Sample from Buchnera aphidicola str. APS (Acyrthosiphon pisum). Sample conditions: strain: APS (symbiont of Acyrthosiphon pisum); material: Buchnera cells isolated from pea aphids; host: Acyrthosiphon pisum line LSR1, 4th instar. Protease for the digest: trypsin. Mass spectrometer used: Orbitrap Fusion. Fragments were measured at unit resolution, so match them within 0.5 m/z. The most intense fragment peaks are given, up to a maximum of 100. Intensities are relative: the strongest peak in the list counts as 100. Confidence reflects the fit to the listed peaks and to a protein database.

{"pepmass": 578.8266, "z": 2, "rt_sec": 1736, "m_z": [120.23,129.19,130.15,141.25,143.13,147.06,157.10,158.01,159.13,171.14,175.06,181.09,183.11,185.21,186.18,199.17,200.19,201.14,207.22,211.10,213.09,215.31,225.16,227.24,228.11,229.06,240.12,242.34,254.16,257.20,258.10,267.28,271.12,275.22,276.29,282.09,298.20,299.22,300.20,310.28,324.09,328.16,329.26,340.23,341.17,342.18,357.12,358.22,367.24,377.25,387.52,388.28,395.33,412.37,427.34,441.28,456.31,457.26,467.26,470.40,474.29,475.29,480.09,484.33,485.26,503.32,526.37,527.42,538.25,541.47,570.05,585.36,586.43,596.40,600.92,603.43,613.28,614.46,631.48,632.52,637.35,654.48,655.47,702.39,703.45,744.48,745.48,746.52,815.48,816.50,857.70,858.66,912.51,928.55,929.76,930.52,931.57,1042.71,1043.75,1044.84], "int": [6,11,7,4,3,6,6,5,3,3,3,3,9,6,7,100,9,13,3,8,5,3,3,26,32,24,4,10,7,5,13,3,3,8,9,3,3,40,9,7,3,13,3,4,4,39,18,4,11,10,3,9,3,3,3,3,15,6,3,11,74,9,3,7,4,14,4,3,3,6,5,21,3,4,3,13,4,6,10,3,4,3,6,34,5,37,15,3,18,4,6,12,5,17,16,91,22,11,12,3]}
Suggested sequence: LIDIVEPTEK
ID confidence: very high
Modified residues: none
Calculated monoisotopic mass: 1155.6387 Da
Precursor error: -0.1 ppm
Matched intensity: 48%
Bonds covered: 8 of 9
Observed mass: 1155.639 Da
Stretches of unproven order: none
Marked peaks: y1-H2O = 129.19 | y1 = 147.06 | a2 = 199.17 | b2 = 227.24 | y2-H2O = 258.10 | y2 = 276.29 | b3 = 342.18 | y3 = 377.25 | a4 = 427.34 | y4-H2O = 456.31 | y4 = 474.29 | y4 13C = 475.29 | a5 = 526.37 | y5-H2O = 585.36 | y5-H2O 13C = 586.43 | y5 = 603.43 | a6 = 655.47 | y6 = 702.39 | y6 13C = 703.45 | y7 = 815.48 | y7 13C = 816.50 | y8-H2O = 912.51 | y8 = 930.52 | y8 13C = 931.57